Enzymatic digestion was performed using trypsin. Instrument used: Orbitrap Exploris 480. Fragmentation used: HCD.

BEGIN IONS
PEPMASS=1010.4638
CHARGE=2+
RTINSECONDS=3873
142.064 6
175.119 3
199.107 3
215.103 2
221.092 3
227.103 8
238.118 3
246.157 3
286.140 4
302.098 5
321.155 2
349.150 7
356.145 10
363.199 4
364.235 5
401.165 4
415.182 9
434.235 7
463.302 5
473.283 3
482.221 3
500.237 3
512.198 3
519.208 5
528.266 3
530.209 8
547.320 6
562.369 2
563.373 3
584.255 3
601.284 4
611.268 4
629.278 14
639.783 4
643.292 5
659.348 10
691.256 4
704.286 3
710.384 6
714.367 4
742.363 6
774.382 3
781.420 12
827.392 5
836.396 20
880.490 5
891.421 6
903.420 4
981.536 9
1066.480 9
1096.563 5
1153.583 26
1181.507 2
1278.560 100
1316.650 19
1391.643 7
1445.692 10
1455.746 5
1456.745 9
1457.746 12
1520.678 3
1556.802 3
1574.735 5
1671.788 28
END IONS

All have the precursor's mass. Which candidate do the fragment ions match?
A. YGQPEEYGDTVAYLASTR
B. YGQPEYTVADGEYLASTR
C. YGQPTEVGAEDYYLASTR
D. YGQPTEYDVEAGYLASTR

Candidate A: YGQPEEYGDTVAYLASTR. Counting the matched b and y ions gives 18 for A, 12 for B, 11 for C and 10 for D.

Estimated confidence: 0.99
Explained peaks: 175.119 y_1, 363.199 y_3, 434.235 y_4, 547.320 y_5, 710.384 y_6, 781.420 y_7, 880.490 y_8, 981.536 y_9, 1096.563 y_10, 1153.583 y_11, 1316.650 y_12, 1445.692 y_13, 1574.735 y_14, 1671.788 y_15, 836.396 y_15^2, 221.092 b_2, 349.150 b_3, 704.286 b_6, 827.392 y_15-18^2, 891.421 y_16-18^2, 321.155 a_3, 356.145 internal-PEE, 519.208 internal-PEEY, 691.256 internal-PEEYGD
Likely interfering peptide: VDLGDEIPDYEDGELNAR (2+, m/z 1010.46): 215.103 b_2, 246.157 y_2, 473.283 y_4, 500.237 b_5, 629.278 b_6, 659.348 y_6, 742.363 b_7, 903.420 y_8, 1066.480 y_9, 1181.507 y_10, 1278.560 y_11, 1391.643 y_12, 1520.678 y_13